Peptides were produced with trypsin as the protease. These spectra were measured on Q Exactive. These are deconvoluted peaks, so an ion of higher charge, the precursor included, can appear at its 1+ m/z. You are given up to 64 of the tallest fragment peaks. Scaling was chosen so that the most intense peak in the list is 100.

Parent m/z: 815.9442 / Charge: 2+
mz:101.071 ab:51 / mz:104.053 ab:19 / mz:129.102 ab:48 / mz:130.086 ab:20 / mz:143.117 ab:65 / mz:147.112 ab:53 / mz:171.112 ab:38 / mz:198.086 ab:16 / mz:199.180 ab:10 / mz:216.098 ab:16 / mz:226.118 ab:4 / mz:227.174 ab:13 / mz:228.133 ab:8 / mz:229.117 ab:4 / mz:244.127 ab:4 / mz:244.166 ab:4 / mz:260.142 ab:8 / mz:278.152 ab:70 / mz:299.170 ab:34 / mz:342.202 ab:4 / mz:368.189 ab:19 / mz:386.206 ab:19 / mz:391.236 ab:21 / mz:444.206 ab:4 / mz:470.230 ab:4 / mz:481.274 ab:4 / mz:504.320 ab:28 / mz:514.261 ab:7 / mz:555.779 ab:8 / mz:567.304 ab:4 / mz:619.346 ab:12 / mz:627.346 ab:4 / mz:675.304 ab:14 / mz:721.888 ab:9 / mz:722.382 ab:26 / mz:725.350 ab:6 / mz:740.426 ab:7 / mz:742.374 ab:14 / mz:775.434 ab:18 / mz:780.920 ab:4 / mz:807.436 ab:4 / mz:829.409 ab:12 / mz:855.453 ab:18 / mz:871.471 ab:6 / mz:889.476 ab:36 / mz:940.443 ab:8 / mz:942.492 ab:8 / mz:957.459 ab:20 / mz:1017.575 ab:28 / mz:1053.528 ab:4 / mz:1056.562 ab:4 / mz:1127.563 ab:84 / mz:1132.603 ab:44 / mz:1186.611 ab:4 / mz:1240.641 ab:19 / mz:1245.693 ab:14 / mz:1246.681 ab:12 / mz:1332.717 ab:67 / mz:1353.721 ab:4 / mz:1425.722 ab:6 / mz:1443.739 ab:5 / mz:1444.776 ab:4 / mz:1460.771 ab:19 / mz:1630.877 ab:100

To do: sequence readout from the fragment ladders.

Neutral precursor mass: 1629.874 Da, from m/z 815.9442 at charge 2+.

y series, read from the C-terminus, beginning at water plus a proton (19.018):
y1 147.112: +128.094 = K
y2 278.152: +131.040 = M
y3 391.236: +113.084 = L/I
y4 504.320: +113.084 = L/I
y5 619.346: +115.026 = D
y? 775.434: +156.088 = a gap (could be R, or G + V, in either order)
y? 889.476: +114.042 = N
y? 1017.575: +128.099 = K
y? 1132.603: +115.028 = D
y? 1245.693: +113.090 = L/I
y? 1332.717: +87.024 = S
y? 1460.771: +128.054 = Q
Last y -> MH+ (whole peptide): 170.11 = a gap (could be A + V, or G + L/I, in either order)

In the b series, reading runs from the N-terminus and begins at a proton (1.007):
b2 171.112: +170.105 = a gap (could be A + V, or G + L/I, in either order)
b3 299.170: +128.058 = Q
b4 386.206: +87.036 = S
b? 1127.563: +741.357 = an open gap
b? 1240.641: +113.078 = L/I
b? 1353.721: +113.080 = L/I
MH+ - H2O - last b ion: 259.15 = a gap (could be K + M, in either order)

Combined: <gap 170.105>QSLDKN<gap 156.088>DLLMK. These steps give only the mass of each gap. Any L could be I.

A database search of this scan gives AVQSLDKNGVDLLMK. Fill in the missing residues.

170.105 = AV (calculated 170.106)
156.088 = GV (calculated 156.090)
Peptide mass: 1629.876 Da (calculated).

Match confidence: 0.99
Fragment assignments:
y1 147.112
y2 278.152
y3 391.236
y4 504.320
y5 619.346
y7 775.434
y8 889.476
y9 1017.575
y10 1132.603
y11 1245.693
y12 1332.717
y13 1460.771
b2 171.112
b3 299.170
b4 386.206
b11 1127.563
b12 1240.641
b13 1353.721
y1-H2O 129.102
y1-NH3 130.086
y2-H2O 260.142
y8-H2O 871.471
y13-NH3 1443.739
y13-H2O 2+ 721.888
y13-NH3 2+ 722.382
b4-H2O 368.189
b5-H2O 481.274
b11-NH3 2+ 555.779
a2 143.117
parent-NH3 2+ 807.436
parent 1630.877
int. QS-H2O 198.086
int. LL-CO 199.180
int. QS 216.098
int. LL 227.174
int. VQ 228.133
int. LD 229.117
int. DK 244.127
int. DLL 342.202
int. QSLD 444.206
Q immonium 101.071
M immonium 104.053